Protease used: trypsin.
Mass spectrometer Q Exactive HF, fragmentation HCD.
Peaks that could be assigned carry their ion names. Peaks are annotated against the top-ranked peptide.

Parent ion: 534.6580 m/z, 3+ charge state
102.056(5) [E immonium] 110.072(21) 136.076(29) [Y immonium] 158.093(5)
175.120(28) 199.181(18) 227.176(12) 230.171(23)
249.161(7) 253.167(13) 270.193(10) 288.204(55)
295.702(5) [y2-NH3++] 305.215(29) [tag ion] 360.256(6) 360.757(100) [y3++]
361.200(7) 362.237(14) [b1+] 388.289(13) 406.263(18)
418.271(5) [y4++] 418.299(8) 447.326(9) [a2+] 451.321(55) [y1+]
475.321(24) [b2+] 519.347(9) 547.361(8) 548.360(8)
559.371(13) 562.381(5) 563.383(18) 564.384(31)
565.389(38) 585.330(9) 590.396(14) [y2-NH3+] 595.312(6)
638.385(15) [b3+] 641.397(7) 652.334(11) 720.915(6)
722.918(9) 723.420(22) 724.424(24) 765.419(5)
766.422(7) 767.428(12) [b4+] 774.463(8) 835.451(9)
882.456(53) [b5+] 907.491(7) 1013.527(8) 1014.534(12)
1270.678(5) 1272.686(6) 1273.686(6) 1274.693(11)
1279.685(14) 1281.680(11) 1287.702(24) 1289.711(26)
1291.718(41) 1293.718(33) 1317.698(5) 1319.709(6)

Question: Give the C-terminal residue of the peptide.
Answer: K, lysine.

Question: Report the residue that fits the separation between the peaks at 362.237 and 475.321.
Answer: The gap equals 113.084 and corresponds to leucine or isoleucine (L/I), which has a residue mass of 113.084.

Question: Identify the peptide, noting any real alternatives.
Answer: {"(tmtpro)-GLYEDIRK(tmtpro)": "99%"}

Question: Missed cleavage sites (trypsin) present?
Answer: n = 1; after R7.

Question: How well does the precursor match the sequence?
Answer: Since the calculated m/z is 534.6551, the error works out to +5.5 ppm.

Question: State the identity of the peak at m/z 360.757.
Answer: Ion: y3++. m/z: 360.757. Corresponds to the last 3 residues (IRK), charge 2+.